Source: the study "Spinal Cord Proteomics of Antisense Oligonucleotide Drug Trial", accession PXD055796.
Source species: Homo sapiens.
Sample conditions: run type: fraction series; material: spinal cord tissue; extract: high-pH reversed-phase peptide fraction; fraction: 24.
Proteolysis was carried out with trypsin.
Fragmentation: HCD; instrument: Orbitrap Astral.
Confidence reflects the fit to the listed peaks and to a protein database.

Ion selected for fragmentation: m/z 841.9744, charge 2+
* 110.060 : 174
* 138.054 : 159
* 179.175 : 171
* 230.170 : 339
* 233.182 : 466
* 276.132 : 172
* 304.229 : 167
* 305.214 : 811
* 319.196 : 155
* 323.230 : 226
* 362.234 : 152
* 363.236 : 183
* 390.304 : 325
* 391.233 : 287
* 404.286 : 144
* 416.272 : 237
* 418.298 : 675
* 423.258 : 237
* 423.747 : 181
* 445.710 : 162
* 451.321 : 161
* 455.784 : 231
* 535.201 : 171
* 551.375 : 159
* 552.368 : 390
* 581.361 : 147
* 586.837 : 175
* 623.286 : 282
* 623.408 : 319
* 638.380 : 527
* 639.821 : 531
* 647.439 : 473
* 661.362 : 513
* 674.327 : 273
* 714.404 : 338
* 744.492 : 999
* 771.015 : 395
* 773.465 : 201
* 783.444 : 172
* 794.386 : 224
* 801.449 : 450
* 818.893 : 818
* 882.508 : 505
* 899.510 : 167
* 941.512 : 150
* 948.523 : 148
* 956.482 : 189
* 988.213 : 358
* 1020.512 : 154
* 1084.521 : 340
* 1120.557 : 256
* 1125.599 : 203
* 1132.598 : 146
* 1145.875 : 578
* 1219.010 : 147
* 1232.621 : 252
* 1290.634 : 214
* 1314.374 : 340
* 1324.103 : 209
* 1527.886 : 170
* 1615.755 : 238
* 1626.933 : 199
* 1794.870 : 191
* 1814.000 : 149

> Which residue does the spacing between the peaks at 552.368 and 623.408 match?
Taking the difference yields 71.040, in agreement with alanine (A), residue mass 71.037.

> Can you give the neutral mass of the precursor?
Neutral mass = 2 × (m/z − 1.00728) = 1681.934 Da.

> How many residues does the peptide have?
Residue count: 9.

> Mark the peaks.
451.321 = y1 +K[TMTpro], 552.368 = y2 +T, 623.408 = y3 +A, 783.444 = y4 +C[Carbamidomethyl], 882.508 = y5 +V, 418.298 = b1 +[TMTpro]-I, 581.361 = b2 +Y, 638.380 = b3 +G, 801.449 = b4 +Y, 1232.621 = b8, 390.304 = a1, 305.214 = intact tag

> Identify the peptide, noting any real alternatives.
1. [TMTpro]-IYGYVC[Carbamidomethyl]ATK[TMTpro] [0.99]